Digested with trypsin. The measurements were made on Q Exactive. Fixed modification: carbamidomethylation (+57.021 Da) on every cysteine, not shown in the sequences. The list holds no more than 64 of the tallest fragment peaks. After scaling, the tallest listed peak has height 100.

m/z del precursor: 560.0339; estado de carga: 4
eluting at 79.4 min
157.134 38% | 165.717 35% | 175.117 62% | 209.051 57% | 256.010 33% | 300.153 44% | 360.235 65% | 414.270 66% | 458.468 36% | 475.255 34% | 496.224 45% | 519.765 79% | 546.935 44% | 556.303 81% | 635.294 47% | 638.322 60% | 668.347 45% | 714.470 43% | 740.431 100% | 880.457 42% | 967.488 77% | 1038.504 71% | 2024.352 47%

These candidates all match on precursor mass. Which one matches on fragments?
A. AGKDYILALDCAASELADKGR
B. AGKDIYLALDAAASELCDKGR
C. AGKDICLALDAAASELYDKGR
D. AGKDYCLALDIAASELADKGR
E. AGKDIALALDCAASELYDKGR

Final answer: E, AGKDIALALDCAASELYDKGR. Matches (b and y ions) = 3 for A, 4 for B, 8 for C, 3 for D and 11 for E.

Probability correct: 0.99
Interpreted peaks:
mz,ion
175.117,y1
300.153,internal-DIA
360.235,y3
475.255,y4
519.765,y9^2
556.303,b6
635.294,y11^2
638.322,y5
740.431,b8
880.457,y7
967.488,y8
1038.504,y9